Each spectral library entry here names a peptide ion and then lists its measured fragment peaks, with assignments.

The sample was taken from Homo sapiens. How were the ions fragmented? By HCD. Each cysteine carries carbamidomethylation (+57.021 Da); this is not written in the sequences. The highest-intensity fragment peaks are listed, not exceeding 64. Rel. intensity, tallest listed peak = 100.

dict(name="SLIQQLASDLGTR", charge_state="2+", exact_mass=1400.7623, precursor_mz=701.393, data=[(719.367, 100, "y7"), (249.160, 97), (960.511, 91, "y9"), (832.450, 77, "y8"), (1124.553, 75), (1011.467, 73), (1088.571, 58, "y10"), (277.154, 54), (648.331, 52, "y6"), (201.123, 47, "b2"), (446.272, 39, "y4"), (1010.472, 37), (535.781, 30, "y10-H2O++"), (1123.555, 30), (242.150, 28, "int(IQ)"), (1071.548, 25, "y10-NH3"), (943.480, 21, "y9-NH3"), (1287.619, 20), (924.436, 19), (257.123, 14, "int(QQ)"), (1009.466, 14), (314.206, 14, "b3"), (1201.635, 14), (333.188, 14, "y3"), (353.182, 13), (923.437, 12), (561.300, 12, "y5"), (230.113, 11), (1059.595, 10), (370.208, 10, "int(IQQ)"), (240.098, 9), (552.317, 8, "b5-H2O"), (520.277, 8), (779.371, 8), (694.772, 8), (391.237, 8), (733.327, 8), (1070.562, 8, "y10-H2O"), (762.406, 7), (913.431, 7), (695.106, 7), (331.233, 7), (442.262, 4, "b4"), (225.123, 4), (570.324, 4, "b5"), (942.498, 4, "y9-H2O"), (969.510, 4), (185.128, 4, "int(LA)"), (683.416, 4, "b6"), (1053.515, 4), (527.268, 4), (919.531, 4), (650.322, 4), (424.218, 4), (666.405, 4), (372.176, 4), (1236.934, 4), (325.187, 3), (243.134, 3), (672.416, 3), (1122.555, 3), (1172.685, 3), (269.186, 3), (425.238, 3, "b4-NH3")])
Match confidence: confident

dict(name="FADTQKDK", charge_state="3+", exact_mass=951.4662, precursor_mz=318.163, data=[(120.081, 100, "imm(F)"), (84.081, 35, "imm(K-NH3)"), (129.102, 28, "y1-H2O"), (403.206, 24, "y7++"), (147.113, 16, "y1"), (86.097, 12), (72.081, 11), (367.687, 11, "y6++"), (309.180, 10), (159.076, 10, "int(AD-CO)"), (84.045, 10, "imm(Q-NH3)"), (310.175, 10, "y5++"), (175.119, 10), (130.086, 9, "y1-NH3"), (74.061, 9, "y1++"), (187.071, 8, "int(AD)"), (619.341, 7, "y5"), (113.060, 7), (506.285, 7), (102.055, 7), (191.118, 6, "a2"), (70.066, 6), (394.202, 6, "y7-H2O++"), (141.066, 5), (390.235, 4, "y3"), (278.161, 4), (110.071, 4), (262.139, 4, "y2"), (734.366, 3, "y6"), (518.294, 3, "y4"), (246.156, 3), (104.053, 3), (359.179, 3), (358.682, 3, "y6-H2O++"), (195.076, 3), (501.268, 3, "y4-NH3"), (375.240, 3), (505.280, 3), (101.071, 3, "imm(Q)"), (230.113, 3, "int(TQ)"), (219.113, 2, "b2"), (88.040, 2, "imm(D)"), (441.226, 2), (374.239, 2), (248.162, 2), (301.169, 2, "y5-H2O++"), (259.074, 2), (331.209, 2), (308.156, 2), (189.087, 2), (283.649, 2), (377.196, 2), (535.224, 2), (407.171, 2), (101.108, 2, "imm(K)"), (103.054, 2), (385.685, 2), (659.297, 2), (308.662, 2), (165.613, 2), (361.245, 2), (537.306, 2), (341.196, 2), (294.181, 2)])
Match confidence: confident

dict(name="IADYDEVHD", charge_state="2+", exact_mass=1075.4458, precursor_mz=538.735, data=[(301.062, 100), (344.998, 82), (299.064, 75), (271.106, 69, "y2"), (417.039, 51), (157.135, 44, "a2"), (892.340, 44, "y7"), (302.987, 40), (963.374, 37, "y8"), (365.968, 35), (366.980, 33), (185.130, 32, "b2"), (150.989, 29), (167.057, 25), (284.977, 24), (335.958, 23), (364.969, 19), (110.073, 18, "imm(H)"), (423.201, 18), (334.960, 16), (777.302, 16, "y6"), (361.029, 15), (129.103, 14), (370.175, 13, "y3"), (614.244, 12, "y5"), (136.077, 12, "imm(Y)"), (416.039, 11), (418.037, 11), (496.990, 11), (239.097, 10), (193.000, 10), (422.868, 9), (300.158, 9, "b3"), (346.977, 5), (169.053, 5), (759.300, 5, "y6-H2O"), (261.111, 5), (499.217, 5, "y4"), (223.065, 5), (397.910, 5), (149.046, 5), (360.033, 5), (523.174, 5, "int(DYDE)"), (168.057, 5), (778.318, 5), (359.029, 5), (283.050, 4), (281.055, 4), (134.995, 4), (633.341, 4), (241.094, 4), (253.096, 4, "y2-H2O"), (217.139, 4), (520.257, 4), (632.343, 4), (279.100, 4), (481.209, 4, "y4-H2O"), (407.446, 4), (610.651, 4), (251.104, 4), (875.472, 3), (529.278, 3), (166.966, 3), (658.366, 3)])
Match confidence: confident